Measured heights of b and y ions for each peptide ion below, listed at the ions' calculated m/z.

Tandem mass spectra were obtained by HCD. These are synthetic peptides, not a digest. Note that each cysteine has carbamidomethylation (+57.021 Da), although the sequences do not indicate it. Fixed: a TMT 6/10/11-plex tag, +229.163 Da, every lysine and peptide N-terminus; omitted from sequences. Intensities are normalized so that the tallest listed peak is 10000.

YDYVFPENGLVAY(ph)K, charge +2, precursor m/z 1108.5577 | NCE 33
376.2757: 3601 [y1]
393.2336: 2000 [b1]
508.2605: 10000 [b2]
619.3054: 2700 [y2]
650.3310: 200 [y9++]
671.3238: 6299 [b3]
690.3425: 5098 [y3]
723.8652: 300 [y10++]
770.3922: 9502 [b4]
789.4109: 2400 [y4]
902.4950: 700 [y5]
917.4606: 9102 [b5]
959.5165: 2200 [y6]
1014.5134: 200 [b6]
1073.5593: 1100 [y7]
1143.5560: 1000 [b7]
1257.5989: 500 [b8]
1299.6548: 4700 [y9]
1314.6204: 500 [b9]
1427.7045: 600 [b10]
1446.7231: 1500 [y10]
1526.7728: 600 [b11]
1545.7915: 300 [y11]
1597.8099: 200 [b12]
1708.8549: 500 [y12]
1823.8818: 100 [y13]

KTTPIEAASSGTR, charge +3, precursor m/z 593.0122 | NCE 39
175.1190: 3000 [y1]
276.1666: 100 [y2]
294.2177: 1600 [b1++]
333.1881: 500 [y3]
344.7415: 3000 [b2++]
395.2654: 10000 [b3++]
420.2201: 700 [y4]
443.7917: 200 [b4++]
494.7565: 400 [y10++]
500.3338: 2900 [b5++]
507.2521: 1300 [y5]
564.8551: 5200 [b6++]
587.4281: 400 [b1]
600.3737: 3501 [b7++]
635.8922: 1899 [b8++]
649.3264: 2800 [y7]
679.4082: 700 [b9++]
688.4758: 300 [b2]
722.9242: 100 [b10++]
751.4349: 200 [b11++]
778.3690: 2500 [y8]
789.5234: 400 [b3]
801.9588: 500 [b12++]
891.4531: 700 [y9]
988.5058: 3101 [y10]
999.6603: 100 [b5]
1089.5535: 300 [y11]
1190.6012: 400 [y12]

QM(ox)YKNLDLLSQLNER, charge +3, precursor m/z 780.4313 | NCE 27
175.1190: 2856 [y1]
626.8599: 1428 [b6++]
684.3733: 10000 [b7++]
740.9153: 1428 [b8++]
746.3792: 1428 [y6]
797.4574: 2856 [b9++]
972.5472: 2856 [y8]

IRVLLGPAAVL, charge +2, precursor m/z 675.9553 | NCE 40
132.1019: 200 [y1]
231.1703: 900 [y2]
343.2543: 200 [b1]
412.7996: 400 [b5++]
441.3103: 1300 [b6++]
489.8367: 3601 [b7++]
499.3554: 300 [b2]
525.3553: 10000 [b8++]
560.8738: 6099 [b9++]
598.4238: 100 [b3]
610.4080: 900 [b10++]
711.5079: 300 [b4]
824.5919: 400 [b5]
881.6134: 1300 [b6]
1008.6564: 200 [y10]
1049.7032: 1100 [b8]
1120.7404: 1500 [b9]

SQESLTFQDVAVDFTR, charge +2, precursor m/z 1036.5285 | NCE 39
175.1190: 3501 [y1]
276.1666: 700 [y2]
317.2022: 2800 [b1]
423.2350: 10000 [y3]
445.2608: 2200 [b2]
538.2620: 1100 [y4]
574.3034: 3301 [b3]
637.3304: 400 [y5]
661.3354: 3201 [b4]
708.3675: 900 [y6]
774.4195: 2700 [b5]
807.4359: 4600 [y7]
875.4672: 2300 [b6]
922.4629: 600 [y8]
1050.5215: 400 [y9]
1150.5941: 500 [b8]
1197.5898: 600 [y10]
1265.6211: 1600 [b9]
1298.6376: 600 [y11]
1364.6896: 300 [b10]
1411.7216: 200 [y12]
1435.7267: 200 [b11]
1498.7537: 400 [y13]
1627.7963: 100 [y14]
1649.8220: 100 [b13]

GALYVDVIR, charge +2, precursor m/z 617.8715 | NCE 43
175.1190: 8901 [y1]
287.1917: 1801 [b1]
288.2030: 1300 [y2]
358.2288: 3899 [b2]
387.2714: 10000 [y3]
471.3128: 6499 [b3]
502.2984: 700 [y4]
601.3668: 500 [y5]
634.3762: 6401 [b4]
733.4446: 1500 [b5]
764.4301: 800 [y6]
848.4716: 9600 [b6]
877.5142: 500 [y7]
947.5400: 700 [b7]
948.5513: 600 [y8]

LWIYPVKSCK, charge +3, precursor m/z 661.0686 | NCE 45
343.2543: 10000 [b1]
376.2757: 1700 [y1]
490.8018: 500 [y4++]
529.3336: 8599 [b2]
536.3064: 1600 [y2]
540.3360: 200 [y5++]
588.8624: 2300 [y6++]
623.3384: 3401 [y3]
642.4177: 4299 [b3]
670.3940: 1000 [y7++]
726.9361: 200 [y8++]
805.4810: 1899 [b4]
819.9757: 100 [y9++]
902.5338: 100 [b5]
980.5963: 700 [y4]
1001.6022: 300 [b6]
1079.6647: 300 [y5]
1176.7175: 1500 [y6]
1339.7808: 400 [y7]

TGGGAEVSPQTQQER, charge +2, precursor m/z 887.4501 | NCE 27
175.1190: 100 [y1]
702.3620: 100 [b6]
801.4304: 100 [b7]
888.4624: 10000 [b8]

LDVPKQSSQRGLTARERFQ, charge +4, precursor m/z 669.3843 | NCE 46
147.0764: 1300 [y1]
294.1448: 900 [y2]
303.1630: 700 [y7+++]
343.2543: 1801 [b1]
450.2459: 1400 [y3]
458.2812: 10000 [b2]
506.3338: 1200 [b5++]
533.3190: 200 [b10+++]
557.3496: 2400 [b3]
570.3631: 600 [b6++]
579.2885: 700 [y4]
613.8791: 400 [b7++]
617.3442: 100 [y10++]
647.3825: 300 [b14+++]
657.3951: 400 [b8++]
721.4244: 400 [b9++]
739.7520: 200 [y17+++]
742.4304: 500 [b16+++]
806.4268: 300 [y6]
1077.5800: 300 [y9]

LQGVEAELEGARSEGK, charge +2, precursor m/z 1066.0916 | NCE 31
343.2543: 10000 [b1]
376.2757: 5625 [y1]
433.2972: 5625 [y2]
471.3128: 6250 [b2]
528.3343: 2500 [b3]
562.3398: 625 [y3]
588.3327: 1875 [y9++]
627.4027: 4375 [b4]
649.3718: 1875 [y4]
688.3726: 2500 [y11++]
741.9093: 1250 [b12++]
752.8939: 1250 [y12++]
756.4453: 6875 [b5]
805.4730: 625 [y5]
827.4824: 1875 [b6]
830.9388: 1250 [y14++]
849.9467: 4375 [b14++]
876.5101: 1250 [y6]
878.4574: 625 [b15++]
894.9681: 3125 [y15++]
933.5315: 9375 [y7]
956.5250: 6250 [b7]
1062.5741: 1875 [y8]
1069.6091: 1250 [b8]
1175.6582: 5000 [y9]
1198.6517: 7500 [b9]
1304.7008: 1875 [y10]
1375.7379: 5000 [y11]
1504.7805: 2500 [y12]
1660.8704: 3125 [y14]
1698.8860: 625 [b14]
1788.9290: 1875 [y15]

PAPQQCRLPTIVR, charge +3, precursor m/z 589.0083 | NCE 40
175.1190: 10000 [y1]
274.1874: 600 [y2]
293.1896: 300 [y5++]
327.2230: 200 [b1]
387.2714: 300 [y3]
398.2601: 6099 [b2]
488.3191: 500 [y4]
495.3128: 300 [b3]
507.7975: 200 [y8++]
534.2845: 1500 [b7++]
571.8268: 100 [y9++]
585.3719: 4099 [y5]
590.8265: 600 [b8++]
623.3714: 1600 [b4]
639.3529: 200 [b9++]
684.3824: 1100 [y11++]
689.8768: 2200 [b10++]
698.4559: 1801 [y6]
719.9010: 300 [y12++]
746.4188: 900 [b11++]
751.4300: 1100 [b5]
795.9530: 1000 [b12++]
911.4606: 400 [b6]
1067.5618: 200 [b7]
1378.7462: 200 [b10]

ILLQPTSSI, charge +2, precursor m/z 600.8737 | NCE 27
132.1019: 500 [y1]
219.1339: 1500 [y2]
306.1660: 600 [y3]
343.2543: 300 [b1]
407.2137: 100 [y4]
456.3383: 400 [b2]
504.2664: 3201 [y5]
569.4224: 1500 [b3]
697.4810: 10000 [b4]
895.5814: 1801 [b6]
982.6135: 1100 [b7]
1069.6455: 200 [b8]

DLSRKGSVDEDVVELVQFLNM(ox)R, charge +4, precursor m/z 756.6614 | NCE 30
175.1190: 300 [y1]
322.1544: 200 [y2]
345.1971: 200 [b1]
348.6785: 100 [y5++]
412.7078: 200 [y6++]
436.1973: 1000 [y3]
462.2420: 100 [y7++]
472.9452: 900 [b9+++]
515.9594: 100 [b10+++]
549.2814: 1000 [y4]
554.3018: 3101 [b11+++]
587.3245: 2000 [b12+++]
620.3474: 2900 [b13+++]
663.3615: 10000 [b14+++]
696.3497: 2000 [y5]
701.0562: 5000 [b15+++]
708.9142: 900 [b9++]
734.0790: 1400 [b16+++]
773.4355: 100 [b10++]
776.7652: 1600 [b17+++]
824.4083: 2400 [y6]
825.7880: 300 [b18+++]
830.9490: 2000 [b11++]
880.4832: 1500 [b12++]
923.4767: 1100 [y7]
930.0174: 1200 [b13++]
994.5387: 4199 [b14++]
1036.5608: 300 [y8]
1051.0807: 1801 [b15++]
1100.6149: 700 [b16++]
1164.6442: 200 [b17++]
1165.6034: 500 [y9]

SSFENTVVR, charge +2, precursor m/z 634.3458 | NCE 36
175.1190: 10000 [y1]
274.1874: 1000 [y2]
317.2022: 2000 [b1]
373.2558: 700 [y3]
404.2343: 1700 [b2]
474.3035: 700 [y4]
551.3027: 2700 [b3]
588.3464: 3201 [y5]
680.3453: 5298 [b4]
717.3890: 800 [y6]
794.3882: 5000 [b5]
864.4574: 1400 [y7]
895.4359: 7500 [b6]
951.4894: 3101 [y8]
994.5043: 3701 [b7]
1093.5728: 2700 [b8]